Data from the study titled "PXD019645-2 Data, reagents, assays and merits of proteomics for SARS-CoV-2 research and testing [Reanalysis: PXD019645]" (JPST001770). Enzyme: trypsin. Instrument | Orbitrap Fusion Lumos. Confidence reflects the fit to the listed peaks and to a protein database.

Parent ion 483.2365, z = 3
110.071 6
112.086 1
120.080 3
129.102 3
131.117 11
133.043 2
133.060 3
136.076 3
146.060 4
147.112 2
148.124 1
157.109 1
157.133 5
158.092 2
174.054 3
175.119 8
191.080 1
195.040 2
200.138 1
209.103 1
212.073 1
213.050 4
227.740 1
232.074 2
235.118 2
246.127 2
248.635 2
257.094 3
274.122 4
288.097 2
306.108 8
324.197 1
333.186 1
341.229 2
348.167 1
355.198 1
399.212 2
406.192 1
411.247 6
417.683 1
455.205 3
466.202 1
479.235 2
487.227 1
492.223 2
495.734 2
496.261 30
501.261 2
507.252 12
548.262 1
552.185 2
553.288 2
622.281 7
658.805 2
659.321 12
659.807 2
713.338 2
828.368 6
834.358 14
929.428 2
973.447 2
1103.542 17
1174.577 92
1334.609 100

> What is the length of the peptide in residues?
Residues: 13.

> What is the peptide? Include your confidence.
1) LC[+57.0215]ALRPDDSSSAR: near certain, 99%

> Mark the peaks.
imm(R-NH3): 112.086
imm(C(cam)): 133.043
y1-H2O: 157.109
y1-NH3: 158.092
y1: 175.119
int C[+57.0215]A: 232.074
a2: 246.127
b2: 274.122
y3: 333.186
int ALR: 341.229
y8^2: 417.683
y9^2: 495.734
int C[+57.0215]ALR: 501.261
y5: 507.252
y6: 622.281
y12-H2O^2: 658.805
y8: 834.358
y10: 1103.542
y11: 1174.577
y12: 1334.609